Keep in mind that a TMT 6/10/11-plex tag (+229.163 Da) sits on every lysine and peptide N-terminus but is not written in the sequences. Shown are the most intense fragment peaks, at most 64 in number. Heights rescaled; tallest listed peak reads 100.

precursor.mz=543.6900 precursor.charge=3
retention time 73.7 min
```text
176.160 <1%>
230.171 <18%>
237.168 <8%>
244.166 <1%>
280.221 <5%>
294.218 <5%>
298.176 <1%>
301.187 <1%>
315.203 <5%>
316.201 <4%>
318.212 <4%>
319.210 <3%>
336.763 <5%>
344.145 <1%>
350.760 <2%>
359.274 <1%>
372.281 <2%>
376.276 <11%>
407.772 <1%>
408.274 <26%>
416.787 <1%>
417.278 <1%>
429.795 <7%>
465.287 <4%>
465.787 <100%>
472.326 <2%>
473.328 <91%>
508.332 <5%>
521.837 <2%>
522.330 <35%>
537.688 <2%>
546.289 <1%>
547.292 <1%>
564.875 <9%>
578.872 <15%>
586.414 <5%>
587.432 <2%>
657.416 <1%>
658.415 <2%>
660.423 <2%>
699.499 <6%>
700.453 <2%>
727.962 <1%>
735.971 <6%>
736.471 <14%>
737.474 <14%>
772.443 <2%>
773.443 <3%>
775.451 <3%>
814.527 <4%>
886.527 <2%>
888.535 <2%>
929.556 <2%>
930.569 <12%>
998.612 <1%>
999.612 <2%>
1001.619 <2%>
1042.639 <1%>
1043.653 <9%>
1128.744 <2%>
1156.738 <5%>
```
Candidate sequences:
* KIDDLIPK 99%
Modifications: only the fixed ones; Chemical formula: C67[13C]12H136N13[15N]3O19; Backbone bonds with an ion: 7 of 7; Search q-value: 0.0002; Precursor neutral mass: 1628.048 Da
Fragment matches: 465.787 [b4 2+], 473.328 [y2], 522.330 [b5 2+], 408.274 [b3 2+], 230.171 [cleaved tag], 578.872 [b6 2+], 930.569 [b4], 376.276 [y1], 1043.653 [b5], 237.168 [y2 2+], 699.499 [y4], 294.218 [b1 2+], 586.414 [y3], 1156.738 [b6], 814.527 [y5], 587.432 [b1], 350.760 [b2 2+], 1128.744 [a6], 537.688 [precursor-H2O 3+], 929.556 [y6], 1042.639 [y7], 344.145 [int. IDD]

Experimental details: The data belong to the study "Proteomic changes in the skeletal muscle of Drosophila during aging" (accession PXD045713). Species: Drosophila melanogaster. The proteins underwent trypsin digestion. The spectra come from Orbitrap Fusion, and fragmentation was by HCD.